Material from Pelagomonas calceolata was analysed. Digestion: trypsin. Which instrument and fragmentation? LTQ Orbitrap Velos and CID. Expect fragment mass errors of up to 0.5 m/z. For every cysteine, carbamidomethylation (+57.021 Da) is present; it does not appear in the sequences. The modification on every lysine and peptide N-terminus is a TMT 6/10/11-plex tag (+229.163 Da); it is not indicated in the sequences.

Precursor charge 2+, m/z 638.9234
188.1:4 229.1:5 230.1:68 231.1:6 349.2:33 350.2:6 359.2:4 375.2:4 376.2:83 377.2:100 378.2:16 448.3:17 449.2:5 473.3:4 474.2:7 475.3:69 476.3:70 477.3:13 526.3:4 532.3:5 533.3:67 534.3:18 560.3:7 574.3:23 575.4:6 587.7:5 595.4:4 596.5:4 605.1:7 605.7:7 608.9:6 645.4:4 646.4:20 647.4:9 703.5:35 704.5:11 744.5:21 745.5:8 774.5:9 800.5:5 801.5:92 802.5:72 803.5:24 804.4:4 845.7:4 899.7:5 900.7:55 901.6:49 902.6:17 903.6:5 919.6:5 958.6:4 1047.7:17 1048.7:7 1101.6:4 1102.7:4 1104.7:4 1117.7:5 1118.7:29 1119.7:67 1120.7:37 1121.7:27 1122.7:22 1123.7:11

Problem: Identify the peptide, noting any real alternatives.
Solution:
- FVGLGVVK (confidence 0.99)

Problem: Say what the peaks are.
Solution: {"349.2": "a1", "359.2": "y1-NH3", "376.2": "y1", "377.2": "b1", "378.2": "b1 M+1", "448.3": "a2", "475.3": "y2", "476.3": "b2", "477.3": "b2 M+1", "533.3": "b3", "534.3": "b3 M+1", "574.3": "y3", "575.4": "y3 M+1", "646.4": "b4", "647.4": "b4 M+1", "703.5": "b5", "704.5": "b5 M+1", "744.5": "y5", "745.5": "y5 M+1", "774.5": "a6", "801.5": "y6", "900.7": "y7"}

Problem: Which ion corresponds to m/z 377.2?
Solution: m/z 377.2 corresponds to b1, i.e. the first residue (F), charge 1+.

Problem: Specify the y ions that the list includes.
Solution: y1, y2, y3, y5, y6 and y7.

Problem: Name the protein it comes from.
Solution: Bola-like protein (PECAL_3P02590, A0A8J2SN00), residues 67 to 74.